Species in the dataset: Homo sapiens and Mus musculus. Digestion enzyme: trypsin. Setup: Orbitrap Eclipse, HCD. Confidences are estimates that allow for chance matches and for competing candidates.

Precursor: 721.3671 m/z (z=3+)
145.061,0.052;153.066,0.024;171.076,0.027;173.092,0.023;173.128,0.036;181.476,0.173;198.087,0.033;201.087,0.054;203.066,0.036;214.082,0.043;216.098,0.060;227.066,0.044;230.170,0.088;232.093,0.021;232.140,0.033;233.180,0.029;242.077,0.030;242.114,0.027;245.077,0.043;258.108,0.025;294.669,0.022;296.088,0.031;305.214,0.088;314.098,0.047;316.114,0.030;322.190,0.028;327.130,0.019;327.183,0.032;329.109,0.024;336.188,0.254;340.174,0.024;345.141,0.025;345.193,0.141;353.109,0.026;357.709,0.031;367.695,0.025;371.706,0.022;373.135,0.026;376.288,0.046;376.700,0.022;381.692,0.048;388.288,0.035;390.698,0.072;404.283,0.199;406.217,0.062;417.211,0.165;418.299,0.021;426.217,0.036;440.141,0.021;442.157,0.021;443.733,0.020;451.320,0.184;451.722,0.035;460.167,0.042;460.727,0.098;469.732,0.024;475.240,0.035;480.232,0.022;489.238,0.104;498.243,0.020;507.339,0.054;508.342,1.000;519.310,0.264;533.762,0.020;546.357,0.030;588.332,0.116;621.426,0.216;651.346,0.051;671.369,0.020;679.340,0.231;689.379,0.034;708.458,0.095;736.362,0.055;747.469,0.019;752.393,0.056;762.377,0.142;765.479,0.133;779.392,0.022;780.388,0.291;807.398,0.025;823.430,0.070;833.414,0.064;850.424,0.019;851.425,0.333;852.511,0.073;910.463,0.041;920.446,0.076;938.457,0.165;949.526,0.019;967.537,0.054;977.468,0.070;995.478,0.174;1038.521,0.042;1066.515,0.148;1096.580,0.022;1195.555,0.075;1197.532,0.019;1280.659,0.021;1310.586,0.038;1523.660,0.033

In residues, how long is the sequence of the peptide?
Its length is 16 residues.

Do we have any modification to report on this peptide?
Yes - a TMTpro tag on the N-terminus, carbamidomethylation on C3, deamidation on N10 and a TMTpro tag on K16.

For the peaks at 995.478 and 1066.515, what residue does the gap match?
The two peaks differ by 71.037; this matches alanine (A), residue mass 71.037.

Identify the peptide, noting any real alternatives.
(tmtpro)-VDC(cam)TASGAEN(deam)SGSLGK(tmtpro) (very strong)

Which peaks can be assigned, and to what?
145.061 -> internal SG, 173.092 -> internal TA, 198.087 -> internal ASG-H2O, 201.087 -> internal AE, 203.066 -> internal N(deam)S, 214.082 -> internal SGS-H2O, 216.098 -> internal ASG, 227.066 -> internal EN(deam)-H2O, 232.093 -> internal SGS, 245.077 -> internal EN(deam), 258.108 -> internal GAE, 305.214 -> cleaved tag, 316.114 -> internal AEN(deam), 345.141 -> internal SGAE, 373.135 -> internal GAEN(deam), 376.288 -> a(1), 404.283 -> b(1), 451.320 -> y(1), 508.342 -> y(2), 519.310 -> b(2), 621.426 -> y(3), 651.346 -> a(3), 679.340 -> b(3), 708.458 -> y(4), 747.469 -> y(5)-H2O, 752.393 -> a(4), 762.377 -> b(4)-H2O, 765.479 -> y(5), 780.388 -> b(4), 823.430 -> a(5), 833.414 -> b(5)-H2O, 851.425 -> b(5), 852.511 -> y(6), 910.463 -> a(6), 920.446 -> b(6)-H2O, 938.457 -> b(6), 949.526 -> y(7)-H2O, 967.537 -> y(7), 977.468 -> b(7)-H2O, 995.478 -> b(7), 1038.521 -> a(8), 1066.515 -> b(8), 1096.580 -> y(8), 1195.555 -> b(9), 1310.586 -> b(10), 1523.660 -> b(13)-H2O

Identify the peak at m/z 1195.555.
The ion b(9) gives the peak at m/z 1195.555; it corresponds to the first 9 residues (VDCTASGAE), charge 1+.

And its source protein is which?
G protein-regulated inducer of neurite outgrowth 1 (Gprin1, Q3UNH4, Mus musculus), residues 154 to 169.

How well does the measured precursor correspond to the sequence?
m/z (calc) = 721.3679; error = -1.1 ppm.

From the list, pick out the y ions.
y1, y2, y3, y4, y5, y6, y7 and y8.